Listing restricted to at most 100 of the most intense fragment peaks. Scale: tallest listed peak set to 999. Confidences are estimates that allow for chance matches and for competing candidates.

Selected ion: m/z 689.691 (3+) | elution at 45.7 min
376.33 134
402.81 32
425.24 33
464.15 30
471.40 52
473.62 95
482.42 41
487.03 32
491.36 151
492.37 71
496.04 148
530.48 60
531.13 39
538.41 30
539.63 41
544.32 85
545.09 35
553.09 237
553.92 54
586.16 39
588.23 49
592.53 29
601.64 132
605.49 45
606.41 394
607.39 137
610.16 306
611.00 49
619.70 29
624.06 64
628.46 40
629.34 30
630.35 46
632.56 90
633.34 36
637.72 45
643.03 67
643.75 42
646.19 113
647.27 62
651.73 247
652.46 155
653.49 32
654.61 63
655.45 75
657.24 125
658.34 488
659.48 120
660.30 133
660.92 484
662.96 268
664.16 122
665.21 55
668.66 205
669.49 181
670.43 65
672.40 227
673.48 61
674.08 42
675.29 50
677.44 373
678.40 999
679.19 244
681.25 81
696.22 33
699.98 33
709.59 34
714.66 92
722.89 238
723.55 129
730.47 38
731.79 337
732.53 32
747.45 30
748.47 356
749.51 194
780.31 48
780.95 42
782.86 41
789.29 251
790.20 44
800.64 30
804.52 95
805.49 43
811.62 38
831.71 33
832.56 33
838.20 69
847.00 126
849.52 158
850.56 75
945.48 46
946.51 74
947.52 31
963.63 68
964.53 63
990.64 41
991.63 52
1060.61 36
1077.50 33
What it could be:
1. K[+229.1629]LGEM[+15.9949]WNNTAADDK[+229.1629] - 80%
2. [+229.1629]-KLGEM[+15.9949]WNNTAADDK[+229.1629] - 15%
Measured neutral mass: 2066.051 Da
Assignments (first sequence): 376.33 y1; 491.36 y2; 606.41 y3; 677.44 y4; 748.47 y5; 849.52 y6; 963.63 y7; 1077.50 y8; 632.56 y9^2+; 471.40 b2; 804.52 b5; 990.64 b6; 496.04 b6^2+; 553.09 b7^2+; 610.16 b8^2+; 731.79 b11^2+; 789.29 b12^2+; 730.47 y5-H2O; 660.30 b9^2+ or y4-NH3; 607.39 y3 isotope; 749.51 y5 isotope; 805.49 b5 isotope; 850.56 y6 isotope

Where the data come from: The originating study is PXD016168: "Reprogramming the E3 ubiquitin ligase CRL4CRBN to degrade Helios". The sample was sourced from Homo sapiens. Experimental condition: run type: fraction series; strain: Jurkat; material: cells; health: T-cell acute lymphoblastic leukemia cell line; time: 4 hours; tmt channels: vehicle (DMSO) x3, ALV1 1 µM, ALV2 1 µM; fraction: 21. The peptides result from digestion with trypsin. Instrument and fragmentation method: Orbitrap Fusion Lumos, CID. Fragment tolerance: 0.5 m/z.